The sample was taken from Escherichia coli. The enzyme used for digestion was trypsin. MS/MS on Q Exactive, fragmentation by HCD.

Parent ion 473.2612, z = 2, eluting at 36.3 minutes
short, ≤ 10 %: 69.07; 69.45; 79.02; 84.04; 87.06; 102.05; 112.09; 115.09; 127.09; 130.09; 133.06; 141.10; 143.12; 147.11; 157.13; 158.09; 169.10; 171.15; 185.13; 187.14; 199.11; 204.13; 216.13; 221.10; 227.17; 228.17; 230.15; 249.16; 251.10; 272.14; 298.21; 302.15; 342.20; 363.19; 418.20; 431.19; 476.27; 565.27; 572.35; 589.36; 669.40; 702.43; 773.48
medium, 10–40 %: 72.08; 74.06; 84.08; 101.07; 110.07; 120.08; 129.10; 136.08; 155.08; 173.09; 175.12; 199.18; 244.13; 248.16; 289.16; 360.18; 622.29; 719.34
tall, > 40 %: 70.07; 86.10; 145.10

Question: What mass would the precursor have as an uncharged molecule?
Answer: (m/z − 1.00728) × 2 = 944.508 Da.

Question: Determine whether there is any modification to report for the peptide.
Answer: No, nothing to report.

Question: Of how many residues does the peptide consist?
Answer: Residue count: 8.

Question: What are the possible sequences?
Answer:
- ILPGFENR (confidence 0.99)

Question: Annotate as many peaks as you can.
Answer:
175.12 → y1
289.16 → y2
418.20 → y3
565.27 → y4
622.29 → y5
719.34 → y6
360.18 → y6++
227.17 → b2
158.09 → y1-NH3
272.14 → y2-NH3
199.18 → a2
127.09 → internal PG-CO
155.08 → internal PG
302.15 → internal PGF
431.19 → internal PGFE
70.07 → immonium P
84.04 → immonium E-H2O
86.10 → immonium L/I
87.06 → immonium N
102.05 → immonium E
112.09 → immonium R-NH3
120.08 → immonium F
Probably co-isolated: TAAILLDTK [z=2] - y1 147.11, b2 173.09, b3 244.13, y2 248.16, y3 363.19, y4 476.27, y5 589.36, y6 702.43, y7 773.48